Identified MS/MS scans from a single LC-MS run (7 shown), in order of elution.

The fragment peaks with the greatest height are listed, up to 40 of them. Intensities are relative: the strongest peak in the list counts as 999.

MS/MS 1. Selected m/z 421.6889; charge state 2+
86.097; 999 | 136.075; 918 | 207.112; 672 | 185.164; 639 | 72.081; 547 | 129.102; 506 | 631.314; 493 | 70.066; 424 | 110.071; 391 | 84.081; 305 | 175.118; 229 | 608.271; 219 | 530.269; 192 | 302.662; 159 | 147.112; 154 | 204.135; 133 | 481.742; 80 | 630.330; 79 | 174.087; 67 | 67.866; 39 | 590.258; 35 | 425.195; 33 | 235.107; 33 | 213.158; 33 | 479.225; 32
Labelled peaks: y1 +K at 147.112 | y4 +MNS at 479.225 | y5 +E at 608.271 | b2 +AY at 235.107 | y1-H2O at 129.102 | y5-H2O at 590.258 | a2 at 207.112 | immonium K-NH3 at 84.081 | immonium Y at 136.075
Possible sequences:
1) AYEMNSK - 0.95
Mods: none
Elemental formula: C35H55N9O13S
Protein match: Flagellar basal-body rod protein FlgG (flgG, Q88ER8)
Species: Pseudomonas putida
Measured neutral mass: 841.363 Da

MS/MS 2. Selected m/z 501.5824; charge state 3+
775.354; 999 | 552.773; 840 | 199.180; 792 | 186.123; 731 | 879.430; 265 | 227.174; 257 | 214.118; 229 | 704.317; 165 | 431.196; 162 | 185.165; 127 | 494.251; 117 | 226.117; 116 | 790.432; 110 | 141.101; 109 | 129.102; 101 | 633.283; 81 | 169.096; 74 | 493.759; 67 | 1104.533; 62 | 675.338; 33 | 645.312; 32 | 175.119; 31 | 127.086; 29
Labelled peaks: y1 +R at 175.119 | y6 at 675.338 | y8 +GF at 879.430 | y10 +PQ at 1104.533 | y10++ at 552.773 | y12++ +AN at 645.312 | b2 +NV at 214.118 | a2 at 186.123 | internal PQ at 226.117
Possible sequences:
1) NVANPQGFGEGKER - 0.90
Mods: none
Elemental formula: C63H99N21O22
Protein match: Outer-membrane porin D (oprQ, Q88R66)
Species: Pseudomonas putida
Measured neutral mass: 1501.725 Da

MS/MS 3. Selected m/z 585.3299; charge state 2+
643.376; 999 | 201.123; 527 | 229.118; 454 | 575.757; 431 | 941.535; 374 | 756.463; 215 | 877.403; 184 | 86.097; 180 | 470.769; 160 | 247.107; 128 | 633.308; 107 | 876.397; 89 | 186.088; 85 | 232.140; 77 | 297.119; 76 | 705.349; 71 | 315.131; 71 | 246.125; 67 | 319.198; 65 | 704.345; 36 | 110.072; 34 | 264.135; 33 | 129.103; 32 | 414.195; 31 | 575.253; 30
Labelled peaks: y3 +TAK at 319.198 | y7 at 643.376 | y8 +L at 756.463 | y10 +GQ at 941.535 | b2 +VE at 229.118 | b4 +GQ at 414.195 | y1-H2O at 129.103 | a2 at 201.123 | internal GQ at 186.088 | internal EGQ-H2O at 297.119 | internal EGQ at 315.131 | immonium L/I at 86.097
Possible sequences:
1) VEGQLPAGVTAK - 0.90
Mods: none
Elemental formula: C51H88N14O17
Protein match: 3-isopropylmalate dehydratase large subunit (leuC, Q88LE8)
Species: Pseudomonas putida
Measured neutral mass: 1168.645 Da

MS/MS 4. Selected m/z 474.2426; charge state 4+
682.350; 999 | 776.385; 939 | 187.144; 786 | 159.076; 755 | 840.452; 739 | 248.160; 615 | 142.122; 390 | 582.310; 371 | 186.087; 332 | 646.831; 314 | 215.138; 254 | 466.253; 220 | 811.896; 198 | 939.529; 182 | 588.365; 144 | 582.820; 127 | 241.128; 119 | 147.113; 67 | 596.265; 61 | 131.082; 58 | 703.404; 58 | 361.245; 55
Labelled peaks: y1 +K at 147.113 | y2 +T at 248.160 | y3 +I at 361.245 | y5 +VQ at 588.365 | y6 +D at 703.404 | y7 +H at 840.452 | y8 +V at 939.529 | y10++ +SH at 582.310 | y11++ +E at 646.831 | y12++ +A at 682.350 | y14++ +GM at 776.385 | y15++ +A at 811.896 | b2 +IT at 215.138 | a2 at 187.144 | internal TG-CO at 131.082 | internal TG at 159.076 | internal GAG at 186.087
Possible sequences:
1) ITGAGMAESHVHDVQITK - 0.99
Mods: none
Elemental formula: C80H132N24O27S
Protein match: Inosine-5'-monophosphate dehydrogenase (guaB, Q88P22)
Species: Pseudomonas putida
Measured neutral mass: 1892.941 Da

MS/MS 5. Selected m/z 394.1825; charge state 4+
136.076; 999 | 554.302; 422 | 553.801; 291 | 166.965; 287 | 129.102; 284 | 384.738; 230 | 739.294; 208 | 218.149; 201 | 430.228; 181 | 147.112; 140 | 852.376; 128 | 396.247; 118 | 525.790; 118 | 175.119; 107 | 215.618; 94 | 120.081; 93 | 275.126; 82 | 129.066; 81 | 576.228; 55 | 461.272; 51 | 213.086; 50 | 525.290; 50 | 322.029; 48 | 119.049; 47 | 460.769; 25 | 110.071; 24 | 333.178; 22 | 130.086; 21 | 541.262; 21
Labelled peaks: y1 +K at 147.112 | y2 +A at 218.149 | y3 +D at 333.178 | y4 +P at 430.228 | y4++ at 215.618 | b2 +HH at 275.126 | b4 +WD at 576.228 | b5 +Y at 739.294 | b6 +L at 852.376 | y1-H2O at 129.102 | y1-NH3 at 130.086 | y5-H2O at 541.262 | internal PD at 213.086 | immonium H at 110.071 | immonium Y at 136.076
Possible sequences:
1) HHWDYLYEPDAK - 0.99
Mods: none
Elemental formula: C74H96N18O21
Protein match: ATP synthase gamma chain (atpG, Q88BX3)
Species: Pseudomonas putida
Measured neutral mass: 1572.701 Da

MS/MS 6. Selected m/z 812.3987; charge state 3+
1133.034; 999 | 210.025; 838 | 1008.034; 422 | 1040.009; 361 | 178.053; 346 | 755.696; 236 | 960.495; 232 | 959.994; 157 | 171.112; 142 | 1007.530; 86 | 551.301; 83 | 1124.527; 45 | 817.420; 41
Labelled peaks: y9++ at 551.301 | y13++ at 817.420 | y16++ +GLD at 959.994 | y17++ +C[+57.0215] at 1040.009 | y19++ +GE at 1133.034 | y19+++ at 755.696 | b2 +AV at 171.112 | y19-NH3++ at 1124.527 | y16++ isotope at 960.495
Possible sequences:
1) AVGEC[+57.0215]GLDFNRDFSPRPLQEK - 0.90
Mods: carbamidomethylation on C5
Elemental formula: C105H163N31O34S
Protein match: Mg-dependent cytoplasmic DNase / RNase (tatD, Q88KH9)
Species: Pseudomonas putida
Measured neutral mass: 2434.174 Da

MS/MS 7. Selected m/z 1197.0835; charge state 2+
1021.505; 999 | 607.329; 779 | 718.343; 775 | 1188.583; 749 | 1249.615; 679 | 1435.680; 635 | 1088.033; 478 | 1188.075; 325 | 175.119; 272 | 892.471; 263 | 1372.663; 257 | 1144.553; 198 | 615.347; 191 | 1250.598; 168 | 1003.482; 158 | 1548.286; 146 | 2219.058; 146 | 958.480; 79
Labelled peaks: y1 +R at 175.119 | y4 +RFE at 607.329 | y7 +GLD at 892.471 | y8 +E at 1021.505 | y10 +ID at 1249.615 | y12 +AD at 1435.680 | y12++ at 718.343 | y19++ at 1088.033 | b6 at 615.347 | b9 +VED at 958.480 | b11 +AD at 1144.553 | b13 +ID at 1372.663 | b20 at 2219.058 | y8-H2O at 1003.482 | p-H2O++ at 1188.075 | p-NH3++ at 1188.583
Possible sequences:
1) FAPSLVVEDADIDEGLDRFER - 0.90
Mods: none
Elemental formula: C105H161N27O37
Protein match: Acetylornithine aminotransferase (argD, P59319)
Species: Pseudomonas putida
Measured neutral mass: 2392.152 Da

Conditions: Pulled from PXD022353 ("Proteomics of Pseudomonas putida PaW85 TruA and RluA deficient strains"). Organism of origin: Pseudomonas putida KT2440. The sample: strain: PaW85 (KT2440 isogenic); material: whole cells; genotype: rluA deletion; medium: M9 glucose + casamino acids; time: mid-log phase. enzyme=trypsin. Tandem mass spectra were obtained on LTQ Orbitrap XL.